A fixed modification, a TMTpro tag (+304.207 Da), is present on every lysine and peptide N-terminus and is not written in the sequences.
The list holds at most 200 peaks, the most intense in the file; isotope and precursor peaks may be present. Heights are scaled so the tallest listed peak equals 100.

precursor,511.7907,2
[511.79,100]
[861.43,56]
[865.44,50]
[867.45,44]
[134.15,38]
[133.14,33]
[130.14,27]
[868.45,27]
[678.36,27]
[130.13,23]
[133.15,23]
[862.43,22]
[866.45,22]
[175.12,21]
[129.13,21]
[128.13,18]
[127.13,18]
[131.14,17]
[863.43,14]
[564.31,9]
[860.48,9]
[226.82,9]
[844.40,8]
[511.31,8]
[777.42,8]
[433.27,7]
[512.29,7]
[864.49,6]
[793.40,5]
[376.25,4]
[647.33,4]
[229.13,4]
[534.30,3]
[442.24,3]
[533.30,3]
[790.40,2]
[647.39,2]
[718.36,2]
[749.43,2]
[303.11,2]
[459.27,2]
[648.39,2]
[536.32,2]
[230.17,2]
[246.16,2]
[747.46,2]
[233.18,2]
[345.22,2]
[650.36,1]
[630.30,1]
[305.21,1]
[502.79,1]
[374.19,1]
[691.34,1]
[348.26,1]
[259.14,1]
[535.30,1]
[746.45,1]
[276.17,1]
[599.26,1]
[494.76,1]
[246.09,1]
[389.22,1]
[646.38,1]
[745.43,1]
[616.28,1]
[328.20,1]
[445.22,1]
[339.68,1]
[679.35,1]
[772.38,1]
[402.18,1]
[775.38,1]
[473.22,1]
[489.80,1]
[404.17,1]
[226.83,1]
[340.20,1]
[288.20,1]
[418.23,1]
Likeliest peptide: AGMNVAR (99%)
Molecular formula: C36[13C]7H76N12[15N]2O12S; Theoretical neutral mass: 1021.5663 Da; Precursor mass error: +0.5 ppm; Matched intensity: 43%; Bonds covered: 6 of 6; From protein: Pyruvate kinase (pykA, Q6MLB5); Residues: 29-35; Taxon: Bdellovibrio bacteriovorus; Order not fixed by the main ion series: none
Ion assignments: 175.12 (y1), 246.16 (y2), 345.22 (y3), 459.27 (y4), 647.33 (y6), 376.25 (b1), 433.27 (b2), 564.31 (b3), 678.36 (b4), 777.42 (b5), 229.13 (y2-NH3), 328.20 (y3-NH3), 442.24 (y4-NH3), 630.30 (y6-NH3), 348.26 (a1), 536.32 (a3), 650.36 (a4), 749.43 (a5), 303.11 (internal-GMN), 402.18 (internal-GMNV), 305.21 (intact tag), 127.13 (tag reporter), 128.13 (tag reporter), 129.13 (tag reporter), 130.13 (tag reporter), 130.14 (tag reporter), 131.14 (tag reporter), 133.14 (tag reporter), 133.15 (tag reporter), 134.15 (tag reporter)

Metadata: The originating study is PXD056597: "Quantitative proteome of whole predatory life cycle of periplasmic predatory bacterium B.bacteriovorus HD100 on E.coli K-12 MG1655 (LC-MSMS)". The sample derives from Bdellovibrio bacteriovorus HD100. Conditions of this sample: strain: HD100 and K-12 MG1655; material: cell pellet; genotype: wild type; medium: Ca/HEPES buffer. Protease: trypsin. Recorded on Orbitrap Fusion Lumos.